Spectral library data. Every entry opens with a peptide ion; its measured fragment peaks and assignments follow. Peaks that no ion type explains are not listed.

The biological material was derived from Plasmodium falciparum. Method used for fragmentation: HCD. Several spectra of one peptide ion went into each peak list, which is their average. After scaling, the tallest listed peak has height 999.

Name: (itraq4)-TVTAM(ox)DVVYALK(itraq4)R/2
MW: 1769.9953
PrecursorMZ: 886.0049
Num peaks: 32
136.075 54 immonium Y
145.108 250 tag ion
218.161 283 a1
246.156 184 b1
317.229 43 a2
345.225 105 b2
418.277 54 a3
428.262 606 b3-H2O
446.274 128 b3
447.315 112 y2
489.315 39 a4
499.300 287 b4-H2O
517.311 185 b4
560.401 129 y3
600.347 186 b5-CH4SO
614.409 47 y4-NH3
631.436 273 y4
664.346 59 b5
715.374 290 b6-CH4SO
777.471 57 y5-NH3
779.372 164 b6
794.501 260 y5
814.443 72 b7-CH4SO
854.005 999 precursor-CH4SO 2+
877.000 60 precursor-H2O 2+
878.445 64 b7
893.569 208 y6
992.638 281 y7
1107.668 72 y8
1190.700 56 y9-CH4SO
1261.738 32 y10-CH4SO
1362.784 35 y11-CH4SO
Confidence: 99%

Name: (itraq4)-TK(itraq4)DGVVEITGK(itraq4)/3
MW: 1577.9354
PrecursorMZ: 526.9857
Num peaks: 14
145.108 176 tag ion
291.216 999 y1
317.195 181 b3 2+
345.706 153 b4 2+
348.237 250 y2
395.240 292 b5 2+
444.776 212 b6 2+
449.285 385 y3
509.296 363 b7 2+
562.369 200 y4
565.837 79 b8 2+
691.413 191 y5
789.477 142 b5
1017.586 90 b7
Confidence: 99%

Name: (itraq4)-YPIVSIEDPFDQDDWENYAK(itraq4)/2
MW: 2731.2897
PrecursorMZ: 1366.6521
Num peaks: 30
136.076 150 immonium Y
145.108 689 tag ion
159.092 86 immonium W
183.149 364 internal PI-CO
211.144 446 internal PI
280.178 231 a1
291.215 762 y1
308.173 999 b1
310.213 202 internal PIV
360.155 127 internal DPF
362.252 482 y2
397.245 172 internal PIVS
490.315 240 a3
518.310 997 b3
525.315 314 y3
589.383 171 a4
603.242 120 internal PFDQD
617.378 488 b4
639.359 448 y4
686.400 417 b5-H2O
704.410 221 b5
718.268 151 internal PFDQDD
768.401 222 y5
799.484 147 b6-H2O
946.536 111 b7
954.481 384 y6
1061.563 196 b8
1069.507 176 y7
1312.594 95 y9
1671.743 141 y12
Confidence: 99%